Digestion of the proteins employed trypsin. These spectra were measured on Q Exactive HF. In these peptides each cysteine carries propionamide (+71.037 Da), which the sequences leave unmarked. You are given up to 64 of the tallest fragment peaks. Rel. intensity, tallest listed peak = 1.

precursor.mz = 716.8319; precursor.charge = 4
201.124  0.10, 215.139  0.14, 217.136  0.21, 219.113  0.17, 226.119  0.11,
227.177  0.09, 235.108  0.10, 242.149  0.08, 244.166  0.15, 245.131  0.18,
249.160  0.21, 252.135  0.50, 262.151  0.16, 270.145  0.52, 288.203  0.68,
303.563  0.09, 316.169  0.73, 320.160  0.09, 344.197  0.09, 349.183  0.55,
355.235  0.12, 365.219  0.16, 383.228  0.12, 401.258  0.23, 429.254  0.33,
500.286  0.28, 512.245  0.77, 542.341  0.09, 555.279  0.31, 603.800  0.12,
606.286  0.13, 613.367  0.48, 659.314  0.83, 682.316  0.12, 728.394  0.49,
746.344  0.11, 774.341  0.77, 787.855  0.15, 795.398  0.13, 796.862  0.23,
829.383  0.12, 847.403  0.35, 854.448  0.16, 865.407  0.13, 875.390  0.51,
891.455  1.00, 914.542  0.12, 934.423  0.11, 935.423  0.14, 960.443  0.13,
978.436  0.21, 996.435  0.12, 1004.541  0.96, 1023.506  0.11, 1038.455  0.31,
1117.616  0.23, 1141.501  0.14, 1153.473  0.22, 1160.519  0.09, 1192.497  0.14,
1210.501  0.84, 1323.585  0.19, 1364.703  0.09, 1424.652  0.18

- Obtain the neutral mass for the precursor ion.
  Mass (neutral) 2863.298 Da, computed as (m/z − 1.00728) × 4.

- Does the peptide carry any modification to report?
  Nope.

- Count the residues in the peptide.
  26 residues.

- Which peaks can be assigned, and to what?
  262.151 -> y2, 349.183 -> y3, 512.245 -> y4, 659.314 -> y5, 774.341 -> y6, 875.390 -> y7, 1038.455 -> y8, 1153.473 -> y9, 1210.501 -> y10, 1323.585 -> y11, 796.862 -> y14++, 219.113 -> b2, 320.160 -> b3, 606.286 -> b6, 865.407 -> b9, 996.435 -> b10, 1192.497 -> y10-H2O, 787.855 -> y14-H2O++, 746.344 -> b8-H2O, 847.403 -> b9-H2O, 978.436 -> b10-H2O, 1141.501 -> b11-H2O, 215.139 -> internal TI, 252.135 -> internal PAT-H2O, 270.145 -> internal PAT, 383.228 -> internal LPAT, 555.279 -> internal PATIGD

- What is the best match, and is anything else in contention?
  AFTSQASATMYLPATIGDYTDFYSSR (99%)
Probably co-isolated: DVQTPFVVELEVLDGHEPK [z=3] - 244.166 -> y2, 682.316 -> y6, 795.398 -> y7, 1023.506 -> y9, 1364.703 -> y12